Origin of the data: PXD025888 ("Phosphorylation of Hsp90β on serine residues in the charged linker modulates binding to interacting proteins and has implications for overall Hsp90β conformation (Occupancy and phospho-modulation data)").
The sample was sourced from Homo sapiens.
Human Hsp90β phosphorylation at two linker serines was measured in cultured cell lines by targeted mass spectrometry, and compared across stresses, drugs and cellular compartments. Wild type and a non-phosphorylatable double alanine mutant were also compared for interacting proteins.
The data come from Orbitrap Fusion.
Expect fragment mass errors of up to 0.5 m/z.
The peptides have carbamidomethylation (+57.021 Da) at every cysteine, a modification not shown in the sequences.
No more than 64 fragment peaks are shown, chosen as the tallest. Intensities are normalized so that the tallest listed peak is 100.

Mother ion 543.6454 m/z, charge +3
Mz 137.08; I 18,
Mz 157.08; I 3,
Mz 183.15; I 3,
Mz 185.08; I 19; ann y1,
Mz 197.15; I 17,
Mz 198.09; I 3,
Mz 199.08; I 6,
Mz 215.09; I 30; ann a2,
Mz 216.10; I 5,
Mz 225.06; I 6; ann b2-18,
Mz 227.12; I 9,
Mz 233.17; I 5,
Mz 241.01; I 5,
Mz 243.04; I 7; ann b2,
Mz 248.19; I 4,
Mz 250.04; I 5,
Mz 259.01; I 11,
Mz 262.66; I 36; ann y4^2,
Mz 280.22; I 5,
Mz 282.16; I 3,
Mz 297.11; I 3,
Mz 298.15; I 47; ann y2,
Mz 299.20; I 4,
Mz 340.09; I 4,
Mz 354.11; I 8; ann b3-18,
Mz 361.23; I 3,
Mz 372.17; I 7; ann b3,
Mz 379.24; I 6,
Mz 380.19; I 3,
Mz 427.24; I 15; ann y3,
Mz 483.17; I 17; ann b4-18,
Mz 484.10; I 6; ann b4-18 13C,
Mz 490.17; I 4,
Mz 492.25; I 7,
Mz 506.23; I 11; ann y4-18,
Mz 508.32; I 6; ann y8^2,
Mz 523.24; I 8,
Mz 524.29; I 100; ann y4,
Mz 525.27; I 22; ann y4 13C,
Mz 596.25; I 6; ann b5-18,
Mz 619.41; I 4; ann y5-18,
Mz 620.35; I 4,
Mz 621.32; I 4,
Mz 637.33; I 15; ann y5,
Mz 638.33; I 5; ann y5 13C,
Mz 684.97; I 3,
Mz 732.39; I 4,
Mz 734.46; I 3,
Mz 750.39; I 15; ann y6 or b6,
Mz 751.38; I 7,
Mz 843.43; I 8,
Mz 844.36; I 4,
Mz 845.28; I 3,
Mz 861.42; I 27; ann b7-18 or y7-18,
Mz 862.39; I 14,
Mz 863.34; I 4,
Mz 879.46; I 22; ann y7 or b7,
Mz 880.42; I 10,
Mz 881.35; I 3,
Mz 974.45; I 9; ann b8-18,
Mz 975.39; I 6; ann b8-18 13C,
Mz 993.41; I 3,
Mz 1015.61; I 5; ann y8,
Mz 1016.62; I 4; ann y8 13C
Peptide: EIEELK[Label:13C(6)15N(2)]ELLPEIR[Label:13C(6)15N(4)] (confidence 0.99)
Mass error: -0.5 ppm | Explained intensity: 68% | Protein match: Nuclear autoantigenic sperm protein (NASP, P49321) | Residues: 638-650 | Precursor neutral mass: 1627.914 Da | Residues whose order the peaks leave open: E1-I2, E4-L5, K6-L8